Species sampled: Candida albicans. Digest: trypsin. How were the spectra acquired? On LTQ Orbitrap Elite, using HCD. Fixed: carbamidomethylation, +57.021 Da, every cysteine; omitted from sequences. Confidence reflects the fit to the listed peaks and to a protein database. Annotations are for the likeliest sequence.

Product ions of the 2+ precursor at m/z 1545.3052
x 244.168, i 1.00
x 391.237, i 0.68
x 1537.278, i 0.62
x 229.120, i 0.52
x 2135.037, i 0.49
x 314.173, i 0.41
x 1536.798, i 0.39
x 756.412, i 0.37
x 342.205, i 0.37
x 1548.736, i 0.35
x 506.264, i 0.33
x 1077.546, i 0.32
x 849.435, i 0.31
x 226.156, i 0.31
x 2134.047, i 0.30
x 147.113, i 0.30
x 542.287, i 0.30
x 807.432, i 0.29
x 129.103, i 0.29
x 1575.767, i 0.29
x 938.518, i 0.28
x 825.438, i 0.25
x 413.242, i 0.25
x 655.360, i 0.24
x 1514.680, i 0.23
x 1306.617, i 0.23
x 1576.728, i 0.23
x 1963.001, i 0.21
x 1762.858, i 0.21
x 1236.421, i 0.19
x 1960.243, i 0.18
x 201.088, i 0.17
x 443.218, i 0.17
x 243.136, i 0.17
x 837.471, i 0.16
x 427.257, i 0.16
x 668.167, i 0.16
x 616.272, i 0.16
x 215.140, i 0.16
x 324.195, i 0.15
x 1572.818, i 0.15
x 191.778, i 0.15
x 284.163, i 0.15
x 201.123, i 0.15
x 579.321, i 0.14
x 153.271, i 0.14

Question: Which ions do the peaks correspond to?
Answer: y1+ = 147.113; y2+ = 244.168; y3+ = 391.237; y4+ = 506.264; y7+ = 849.435; y9+ = 1077.546; y11+ = 1306.617; y13+ = 1548.736; y15+ = 1762.858; y17+ = 1963.001; y19+ = 2134.047; b2+ = 229.120; b3+ = 342.205; b4+ = 413.242; b5+ = 542.287; b6+ = 655.360; b7+ = 756.412; y1-H2O+ = 129.103; y2-H2O+ = 226.156; b3-H2O+ = 324.195; b8-H2O+ = 825.438; b9-H2O+ = 938.518; a2+ = 201.123; precursor-NH3++ = 1536.798; internal-AE = 201.088; internal-LT = 215.140; internal-EL = 243.136; internal-ELA = 314.173; internal-LAEL = 427.257; y19+ isotope = 2135.037

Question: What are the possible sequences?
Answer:
* VELAELTSIGNSLTINKNDDLTELDFPK	99%

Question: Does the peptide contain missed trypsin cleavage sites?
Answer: 1 missed, following K17.